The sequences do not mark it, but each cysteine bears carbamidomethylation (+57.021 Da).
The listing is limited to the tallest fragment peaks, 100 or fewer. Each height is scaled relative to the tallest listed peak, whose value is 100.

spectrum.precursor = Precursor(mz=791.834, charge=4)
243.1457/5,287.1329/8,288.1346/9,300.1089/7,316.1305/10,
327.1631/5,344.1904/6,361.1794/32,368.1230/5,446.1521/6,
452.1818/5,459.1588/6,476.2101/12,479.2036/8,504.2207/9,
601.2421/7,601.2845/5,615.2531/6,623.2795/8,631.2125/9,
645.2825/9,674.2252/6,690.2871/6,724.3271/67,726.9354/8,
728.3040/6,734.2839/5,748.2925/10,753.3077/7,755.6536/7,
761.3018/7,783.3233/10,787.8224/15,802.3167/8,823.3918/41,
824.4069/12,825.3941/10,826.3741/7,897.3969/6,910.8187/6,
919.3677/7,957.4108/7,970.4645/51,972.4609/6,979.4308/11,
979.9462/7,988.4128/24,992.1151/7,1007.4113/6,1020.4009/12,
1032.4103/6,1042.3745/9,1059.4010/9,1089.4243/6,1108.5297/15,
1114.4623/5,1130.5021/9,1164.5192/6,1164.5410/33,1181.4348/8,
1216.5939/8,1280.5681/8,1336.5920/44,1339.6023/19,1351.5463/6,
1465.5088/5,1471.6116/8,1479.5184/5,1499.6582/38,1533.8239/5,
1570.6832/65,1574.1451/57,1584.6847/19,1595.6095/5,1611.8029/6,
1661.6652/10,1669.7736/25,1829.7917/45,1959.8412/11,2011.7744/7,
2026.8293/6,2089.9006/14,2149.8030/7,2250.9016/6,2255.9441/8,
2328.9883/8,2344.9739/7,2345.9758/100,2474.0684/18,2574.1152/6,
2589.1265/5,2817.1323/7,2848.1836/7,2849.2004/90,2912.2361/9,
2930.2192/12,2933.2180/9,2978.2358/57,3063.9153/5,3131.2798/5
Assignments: 243.1457 [internal-NK], 287.1329 [y2-NH3], 288.1346 [a2], 316.1305 [b2], 344.1904 [internal-TNK], 361.1794 [y3], 446.1521 [internal-PCMG], 476.2101 [y4], 504.2207 [internal-CTNK], 623.2795 [y5], 674.2252 [b5-NH3], 724.3271 [y6], 802.3167 [b6-NH3], 823.3918 [y7], 826.3741 [y15-H2O 2+], 970.4645 [y8], 979.4308 [y18 2+], 1020.4009 [b18-H2O 2+], 1059.4010 [b8-NH3], 1089.4243 [b19-NH3 2+], 1164.5410 [y10], 1336.5920 [y12], 1499.6582 [y13], 1570.6832 [y14], 1669.7736 [y15], 1829.7917 [y16], 2345.9758 [y21], 2474.0684 [y22], 2849.2004 [y25], 2978.2358 [y26]
Best candidate: WECTNKPCMGACVAYGDGHFVTFDGER (secure)
Molecular formula: C135H194N38O43S4
Calculated mass: 3163.3045 Da
Backbone bonds with an ion: 17 of 26
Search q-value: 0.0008
Species: Mus musculus
Precursor neutral mass: 3163.307 Da
Order not shown by the fragments: C3-N5, P7-M9, G10-A11, G16-D17, G18-H19, G25-R27

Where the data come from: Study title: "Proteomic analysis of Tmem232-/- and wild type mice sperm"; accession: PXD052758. Source species: Mus musculus. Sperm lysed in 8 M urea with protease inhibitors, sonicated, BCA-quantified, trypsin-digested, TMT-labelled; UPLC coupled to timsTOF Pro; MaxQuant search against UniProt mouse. Conditions of this sample: material: sperm from caudal epididymis; time: 8 weeks old; multiplexed genotypes: Tmem232 knockout and wild type. Digestion was done with trypsin. Data acquired on timsTOF Pro. Peaks come from MaxQuant's processed lists, in which most multiply charged fragments are given as 1+.